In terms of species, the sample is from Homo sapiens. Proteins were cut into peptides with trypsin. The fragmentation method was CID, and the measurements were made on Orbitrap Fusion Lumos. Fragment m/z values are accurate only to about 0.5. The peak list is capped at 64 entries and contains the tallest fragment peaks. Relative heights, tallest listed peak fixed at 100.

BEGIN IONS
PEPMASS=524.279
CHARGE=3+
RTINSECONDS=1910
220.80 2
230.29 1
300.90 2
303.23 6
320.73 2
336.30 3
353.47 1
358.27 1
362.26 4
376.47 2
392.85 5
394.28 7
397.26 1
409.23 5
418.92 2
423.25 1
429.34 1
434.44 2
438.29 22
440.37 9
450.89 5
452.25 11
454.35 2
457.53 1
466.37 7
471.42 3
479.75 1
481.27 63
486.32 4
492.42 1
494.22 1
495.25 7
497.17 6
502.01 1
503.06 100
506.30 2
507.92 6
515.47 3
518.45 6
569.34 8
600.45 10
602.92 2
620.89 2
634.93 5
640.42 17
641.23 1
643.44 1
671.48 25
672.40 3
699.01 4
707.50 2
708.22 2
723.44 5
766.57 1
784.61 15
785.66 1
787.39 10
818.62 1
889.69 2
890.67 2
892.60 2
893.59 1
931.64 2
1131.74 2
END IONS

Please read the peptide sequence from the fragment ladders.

The precursor sits at m/z 524.279 with charge 3+, so the neutral mass is 1569.815 Da.

In the y series, reading runs from the C-terminus and begins at water plus a proton (19.018):
y2 303.23: +284.21 = tentatively F + H, or H + M(+15.99), or Q + R, order unknown
y3 440.37: +137.14 = H
y4 569.34: +128.97 = E
y5 640.42: +71.08 = A
y6 787.39: +146.97 = a gap consistent with F, or M(+15.99)
From the last y ion to the whole peptide (MH+): 783.43 = residues left unassigned

Stepping through the b ions from the N-terminus, beginning from a proton (1.007):
b2 471.42: +470.41 = tentatively L/I + Q, after taking off the terminal +229.16, order unknown
b3 600.45: +129.03 = E
b4 671.48: +71.03 = A
b5 784.61: +113.13 = L/I
b6 931.64: +147.03 = a gap consistent with F, or M(+15.99)

So far the sequence reads (470.41 Da)EAL(147.03 Da)AEH(284.21 Da), with masses in place of the unread parts. Leu and Ile weigh the same, so both are written L.

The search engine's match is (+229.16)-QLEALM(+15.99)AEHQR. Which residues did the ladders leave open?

Gap 470.41 -> (+229.16)-QL (470.306)
Gap 147.03 -> M(+15.99) (147.035)
Gap 284.21 -> QR (284.160)
Peptide mass: 1569.814 Da (calculated).

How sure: 0.99
Fragment annotation: y3++ at 220.80; y2 at 303.23; y5++ at 320.73; b5++ at 392.85; y6++ at 394.28; y3 at 440.37; y7++ at 450.89; b6++ at 466.37; b2 at 471.42; y8++ at 486.32; p-H2O+++ at 518.45; y4 at 569.34; b3 at 600.45; b9++ at 634.93; y5 at 640.42; y5 isotope at 641.23; b4 at 671.48; b4 isotope at 672.40; b10++ at 699.01; b5 at 784.61; b5 isotope at 785.66; y6 at 787.39; b6 at 931.64